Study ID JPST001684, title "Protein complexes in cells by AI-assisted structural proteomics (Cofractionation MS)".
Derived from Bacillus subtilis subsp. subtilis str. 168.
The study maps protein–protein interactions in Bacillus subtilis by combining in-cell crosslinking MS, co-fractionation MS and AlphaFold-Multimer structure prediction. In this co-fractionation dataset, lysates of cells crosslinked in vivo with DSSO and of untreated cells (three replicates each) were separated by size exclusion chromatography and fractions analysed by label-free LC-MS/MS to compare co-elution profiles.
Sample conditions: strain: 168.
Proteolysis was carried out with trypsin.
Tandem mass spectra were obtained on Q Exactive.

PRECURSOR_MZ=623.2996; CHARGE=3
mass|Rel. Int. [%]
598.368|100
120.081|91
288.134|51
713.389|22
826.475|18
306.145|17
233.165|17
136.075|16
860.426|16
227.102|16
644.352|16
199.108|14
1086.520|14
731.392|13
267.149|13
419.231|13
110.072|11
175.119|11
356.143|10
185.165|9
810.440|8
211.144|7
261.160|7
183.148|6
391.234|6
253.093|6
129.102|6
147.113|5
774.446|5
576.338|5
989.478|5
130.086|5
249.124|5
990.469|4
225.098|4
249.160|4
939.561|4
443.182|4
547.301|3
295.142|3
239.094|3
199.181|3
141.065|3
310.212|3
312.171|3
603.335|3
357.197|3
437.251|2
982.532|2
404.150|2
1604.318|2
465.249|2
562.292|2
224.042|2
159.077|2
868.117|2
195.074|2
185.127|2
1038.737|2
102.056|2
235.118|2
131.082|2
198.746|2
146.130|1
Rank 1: FFTDSALPEESPQMLR
Assignment confidence: 99%
Not ruled out: -
PTMs: none | Elemental formula: C83H126N20O27S | Calculated mass: 1866.8822 Da | Explained intensity: 32% | Bond coverage: 8 of 15 | From protein: 2-succinyl-5-enolpyruvyl-6-hydroxy-3-cyclohexene-1-carboxylate synthase (menD, P23970) | Observed mass: 1866.877 Da
Fragment assignments: {"120.081": "F immonium", "860.426": "y7", "644.352": "y5", "1086.520": "y9", "731.392": "y6", "267.149": "a2", "175.119": "y1", "356.143": "int. PEE", "989.478": "y8", "990.469": "b9-H2O", "547.301": "y4", "295.142": "b2", "357.197": "y6-H2O++", "102.056": "E immonium"}